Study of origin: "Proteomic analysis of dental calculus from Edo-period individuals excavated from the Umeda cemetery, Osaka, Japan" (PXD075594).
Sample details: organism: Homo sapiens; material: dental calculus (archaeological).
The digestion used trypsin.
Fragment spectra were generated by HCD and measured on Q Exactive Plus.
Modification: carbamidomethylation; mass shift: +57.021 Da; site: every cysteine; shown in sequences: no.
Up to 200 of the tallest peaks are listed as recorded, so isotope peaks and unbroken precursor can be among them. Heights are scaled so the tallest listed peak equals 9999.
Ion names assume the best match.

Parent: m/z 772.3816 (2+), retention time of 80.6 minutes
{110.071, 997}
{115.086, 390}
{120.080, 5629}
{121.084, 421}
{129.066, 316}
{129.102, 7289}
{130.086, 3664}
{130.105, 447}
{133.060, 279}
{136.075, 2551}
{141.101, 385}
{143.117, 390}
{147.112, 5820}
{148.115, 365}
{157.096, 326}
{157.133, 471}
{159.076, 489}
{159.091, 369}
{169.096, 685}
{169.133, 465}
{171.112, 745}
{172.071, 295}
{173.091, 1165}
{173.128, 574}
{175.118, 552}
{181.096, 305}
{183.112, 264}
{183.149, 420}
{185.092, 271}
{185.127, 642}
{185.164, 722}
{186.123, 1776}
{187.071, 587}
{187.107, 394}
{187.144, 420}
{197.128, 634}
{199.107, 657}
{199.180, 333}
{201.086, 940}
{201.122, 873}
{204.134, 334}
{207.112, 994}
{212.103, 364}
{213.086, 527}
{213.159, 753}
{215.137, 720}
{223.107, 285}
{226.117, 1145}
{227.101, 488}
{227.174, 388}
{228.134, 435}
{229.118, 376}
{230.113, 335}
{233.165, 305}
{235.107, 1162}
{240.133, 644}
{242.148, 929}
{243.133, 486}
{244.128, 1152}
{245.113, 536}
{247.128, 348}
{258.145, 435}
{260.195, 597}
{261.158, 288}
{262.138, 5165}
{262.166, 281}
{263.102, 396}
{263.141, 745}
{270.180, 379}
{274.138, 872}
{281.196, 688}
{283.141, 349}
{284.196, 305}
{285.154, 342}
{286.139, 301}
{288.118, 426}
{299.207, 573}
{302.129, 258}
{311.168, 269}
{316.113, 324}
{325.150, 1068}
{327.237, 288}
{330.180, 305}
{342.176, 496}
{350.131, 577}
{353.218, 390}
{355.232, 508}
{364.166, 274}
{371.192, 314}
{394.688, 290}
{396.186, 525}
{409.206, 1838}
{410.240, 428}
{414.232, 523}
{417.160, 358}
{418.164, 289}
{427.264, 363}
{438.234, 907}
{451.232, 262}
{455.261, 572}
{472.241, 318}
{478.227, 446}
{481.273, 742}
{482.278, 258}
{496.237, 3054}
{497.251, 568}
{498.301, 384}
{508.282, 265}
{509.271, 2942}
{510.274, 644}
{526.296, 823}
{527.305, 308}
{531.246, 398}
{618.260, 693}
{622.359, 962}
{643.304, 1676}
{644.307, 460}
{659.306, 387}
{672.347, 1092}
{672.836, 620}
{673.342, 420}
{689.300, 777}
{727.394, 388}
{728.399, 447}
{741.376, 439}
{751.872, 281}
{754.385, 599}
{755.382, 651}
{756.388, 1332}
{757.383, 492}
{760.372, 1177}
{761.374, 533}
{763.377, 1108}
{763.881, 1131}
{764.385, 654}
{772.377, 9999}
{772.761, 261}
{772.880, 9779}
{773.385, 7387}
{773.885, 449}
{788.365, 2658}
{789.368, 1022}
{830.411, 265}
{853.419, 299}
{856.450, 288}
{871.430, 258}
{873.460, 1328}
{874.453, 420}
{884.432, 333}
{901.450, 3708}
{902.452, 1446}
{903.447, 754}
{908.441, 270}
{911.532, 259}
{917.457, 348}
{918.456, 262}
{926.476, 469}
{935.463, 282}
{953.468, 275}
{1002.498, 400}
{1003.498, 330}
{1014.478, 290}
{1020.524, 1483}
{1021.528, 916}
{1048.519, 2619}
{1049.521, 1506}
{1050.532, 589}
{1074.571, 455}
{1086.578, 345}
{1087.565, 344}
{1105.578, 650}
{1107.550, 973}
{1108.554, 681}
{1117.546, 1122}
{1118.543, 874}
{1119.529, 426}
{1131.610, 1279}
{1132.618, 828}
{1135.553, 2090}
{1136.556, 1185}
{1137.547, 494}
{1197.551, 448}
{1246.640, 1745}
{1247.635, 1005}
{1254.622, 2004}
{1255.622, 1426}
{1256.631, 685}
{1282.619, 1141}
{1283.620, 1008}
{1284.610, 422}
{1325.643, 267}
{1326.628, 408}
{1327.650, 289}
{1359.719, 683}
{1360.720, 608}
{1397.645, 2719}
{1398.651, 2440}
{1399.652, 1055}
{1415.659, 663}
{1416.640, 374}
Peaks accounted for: precursor^2+ at 772.377; precursor^2+ 13C at 772.880; precursor^2+ 13C2 at 773.385; y1-18 at 129.102; y1 at 147.112; immonium F at 120.080; y2 at 262.138; b8 at 901.450; y1-17 at 130.086; y4 at 496.237; b12 at 1397.645; b7 at 788.365; b9 at 1048.519; b12 13C at 1398.651; b10 at 1135.553; a11 at 1254.622; y3 at 409.206; y5 at 643.304; b9 13C at 1049.521; a9 at 1020.524; b8 13C at 902.452; a11 13C at 1255.622; y6 at 756.388; a8 at 873.460; b10 13C at 1136.556; a7 at 760.372; a2 at 173.091; internal-FS at 235.107; y2-18 at 244.128; b11 at 1282.619; precursor-18^2+ 13C at 763.881; b10-18 at 1117.546; precursor-18^2+ at 763.377; b12 13C2 at 1399.652; b7 13C at 789.368; b11 13C at 1283.620; internal-FS-28 at 207.112; a10 at 1107.550; b2 at 201.086; a9 13C at 1021.528; b10-18 13C at 1118.543; a3 at 274.138; b6 at 689.300; internal-VL at 213.159; internal-AV at 171.112; y2 13C at 263.141; internal-VL-28 at 185.164; b5 at 618.260; a11 13C2 at 1256.631; a10 13C at 1108.554; precursor-18^2+ 13C2 at 764.385; b9 13C2 at 1050.532; internal-SFD at 350.131; y2-17 at 245.113; a7 13C at 761.374; y5 13C at 644.307; precursor^2+ 13C3 at 773.885; y1-18 13C at 130.105; y4-18 at 478.227; immonium F 13C at 121.084; internal-FD at 263.102; internal-AV-28 at 143.117; y1 13C at 148.115; b8-17 at 884.432; internal-LF-28 at 233.165; internal-AVL at 284.196; b7^2+ at 394.688; internal-LF at 261.158; b8^2+ at 451.232; b3 at 302.129
Proposed peptide: AETCRAVLFSFDK
Est. probability: 0.99
Modifications: only the fixed ones
Theoretical neutral mass: 1542.7501 Da
Precursor error: -0.9 ppm
Cleavages seen: 10 of 12
Neutral mass: 1542.749 Da